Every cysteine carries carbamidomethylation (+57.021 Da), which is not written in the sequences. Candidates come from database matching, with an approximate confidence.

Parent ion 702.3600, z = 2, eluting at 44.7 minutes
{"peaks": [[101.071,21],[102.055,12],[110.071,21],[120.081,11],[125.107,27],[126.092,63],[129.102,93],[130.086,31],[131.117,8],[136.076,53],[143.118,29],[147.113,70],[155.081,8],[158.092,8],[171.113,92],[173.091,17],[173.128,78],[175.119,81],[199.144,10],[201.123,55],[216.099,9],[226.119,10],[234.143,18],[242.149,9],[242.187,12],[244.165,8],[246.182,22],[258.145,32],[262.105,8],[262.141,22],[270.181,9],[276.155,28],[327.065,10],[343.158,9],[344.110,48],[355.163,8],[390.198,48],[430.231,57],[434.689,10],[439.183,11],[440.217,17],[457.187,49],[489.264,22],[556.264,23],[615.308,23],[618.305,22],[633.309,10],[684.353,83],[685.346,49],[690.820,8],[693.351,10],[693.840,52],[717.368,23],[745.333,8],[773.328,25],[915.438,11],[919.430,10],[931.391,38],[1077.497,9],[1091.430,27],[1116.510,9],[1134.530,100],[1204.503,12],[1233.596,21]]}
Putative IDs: {"[Acetyl]-KVGGTSDVEVNEK": 0.99}
PTMs: acetylation on the N-terminus
Formula: C58H98N16O24
Monoisotopic mass: 1402.6940 Da
Error: +8.2 ppm
Share of listed intensity explained: 43%
Protein match: 60 kDa heat shock protein, mitochondrial (HSPD1, P10809)
Measured neutral mass: 1402.705 Da
Order not fixed by the main ion series: G4-T5, S6-D7
Explained peaks:
mz,ion
102.055,immonium E
129.102,y1-18
130.086,y1-17
143.118,a1
147.113,y1
171.113,b1
216.099,GGT internal
242.187,a2
258.145,y2-18
270.181,b2
276.155,y2
343.158,EVN internal
390.198,y3
489.264,y4
556.264,b11-17^2
618.305,y5
693.351,precursor-18^2
693.840,precursor-17^2
717.368,y6
915.438,b9
919.430,y8
1077.497,y10
1116.510,y11-18
1134.530,y11
1233.596,y12

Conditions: The material is from Homo sapiens. Conditions of this sample: strain: OVISE; material: cultured cells; genotype: ARID1A mutant with tet-inducible wild-type ARID1A; treatment: vehicle (DMSO); time: 96 h; medium: RPMI 1640 with 10% fetal calf serum. The data were collected using HCD fragmentation.